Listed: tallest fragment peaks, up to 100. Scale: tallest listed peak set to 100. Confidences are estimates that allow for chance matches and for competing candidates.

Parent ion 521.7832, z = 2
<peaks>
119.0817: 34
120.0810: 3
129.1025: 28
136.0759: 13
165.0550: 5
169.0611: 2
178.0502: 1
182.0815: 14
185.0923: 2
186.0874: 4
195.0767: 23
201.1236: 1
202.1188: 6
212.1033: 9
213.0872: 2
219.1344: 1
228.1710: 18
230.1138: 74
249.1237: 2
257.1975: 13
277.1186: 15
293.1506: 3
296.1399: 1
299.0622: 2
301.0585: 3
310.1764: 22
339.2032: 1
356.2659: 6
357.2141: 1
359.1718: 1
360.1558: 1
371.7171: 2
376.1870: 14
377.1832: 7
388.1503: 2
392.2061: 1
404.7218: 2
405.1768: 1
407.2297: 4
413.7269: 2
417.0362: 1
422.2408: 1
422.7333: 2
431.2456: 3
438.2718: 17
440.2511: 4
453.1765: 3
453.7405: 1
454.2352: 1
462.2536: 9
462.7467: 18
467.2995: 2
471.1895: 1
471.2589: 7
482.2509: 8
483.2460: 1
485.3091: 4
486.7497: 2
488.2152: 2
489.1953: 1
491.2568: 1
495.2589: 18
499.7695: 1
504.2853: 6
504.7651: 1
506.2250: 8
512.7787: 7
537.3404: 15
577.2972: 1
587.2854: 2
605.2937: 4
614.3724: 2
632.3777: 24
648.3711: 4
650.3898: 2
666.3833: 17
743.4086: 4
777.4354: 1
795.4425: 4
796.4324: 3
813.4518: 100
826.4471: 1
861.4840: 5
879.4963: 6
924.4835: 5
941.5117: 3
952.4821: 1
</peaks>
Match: TQFEVKKY
Estimated confidence: 99%
Lower-ranked matches: nothing close
Modified residues: none | Error: +2.3 ppm | Share of listed intensity explained: 70% | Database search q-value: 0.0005 | Precursor neutral mass: 1041.552 Da | Residues the ladder does not order: none
Labelled peaks:
immonium F 120.0810
immonium Y 136.0759
y1+ 182.0815
a2+ 202.1188
b2-H2O+ 212.1033
b2-NH3+ 213.0872
internal VK 228.1710
b2+ 230.1138
internal FE-CO 249.1237
internal KK 257.1975
internal FE 277.1186
y2-NH3+ 293.1506
y2+ 310.1764
internal EVK-H2O 339.2032
internal VKK 356.2659
internal EVK 357.2141
b3-H2O+ 359.1718
b3-NH3+ 360.1558
internal FEV 376.1870
b3+ 377.1832
internal QFE 405.1768
y6++ 407.2297
b7-H2O++ 422.2408
b7-NH3++ 422.7333
b7++ 431.2456
y3+ 438.2718
y7-H2O++ 462.2536
y7-NH3++ 462.7467
y7++ 471.2589
internal EVKK 485.3091
b4-H2O+ 488.2152
b4-NH3+ 489.1953
internal FEVK 504.2853
b4+ 506.2250
parent-H2O++ 512.7787
y4+ 537.3404
a5+ 577.2972
b5-H2O+ 587.2854
b5+ 605.2937
y5-H2O+ 648.3711
y5+ 666.3833
y6-H2O+ 795.4425
y6-NH3+ 796.4324
y6+ 813.4518
b7+ 861.4840
y7-NH3+ 924.4835
y7+ 941.5117

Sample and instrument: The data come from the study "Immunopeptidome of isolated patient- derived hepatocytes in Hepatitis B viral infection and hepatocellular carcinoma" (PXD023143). Organism of origin: Homo sapiens. Conditions of this sample: extract: HLA-I bound peptides (immunoprecipitation). Enzyme: none (no digestion step). These are HCD spectra acquired on Orbitrap Fusion Lumos.